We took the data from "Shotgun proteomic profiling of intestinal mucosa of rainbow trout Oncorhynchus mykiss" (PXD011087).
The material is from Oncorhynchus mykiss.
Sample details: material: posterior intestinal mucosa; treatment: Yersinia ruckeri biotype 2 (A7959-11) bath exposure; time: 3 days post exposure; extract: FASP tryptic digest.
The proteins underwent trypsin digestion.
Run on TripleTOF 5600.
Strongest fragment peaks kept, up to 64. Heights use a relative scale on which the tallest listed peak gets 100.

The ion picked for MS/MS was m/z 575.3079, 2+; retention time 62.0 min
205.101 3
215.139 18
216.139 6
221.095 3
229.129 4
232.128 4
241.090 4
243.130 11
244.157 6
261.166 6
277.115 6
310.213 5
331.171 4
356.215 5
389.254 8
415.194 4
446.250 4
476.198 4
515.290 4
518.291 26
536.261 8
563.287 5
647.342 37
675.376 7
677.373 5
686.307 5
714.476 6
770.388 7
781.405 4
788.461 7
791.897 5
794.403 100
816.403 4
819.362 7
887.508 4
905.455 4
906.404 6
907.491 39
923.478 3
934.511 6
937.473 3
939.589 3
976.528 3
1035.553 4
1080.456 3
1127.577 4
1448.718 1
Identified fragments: 389.254 -> y3 +TLR | 518.291 -> y4 +E | 647.342 -> y5 +E | 794.403 -> y6 +F | 907.491 -> y7 +I | 243.130 -> b2 +EL | 356.215 -> b3 +I | 215.139 -> a2 | 277.115 -> internal FE
First choice: ELIFEETLR - secure, 99%
Calculated mass: 1148.6077 Da
Cleavages seen: 5 of 8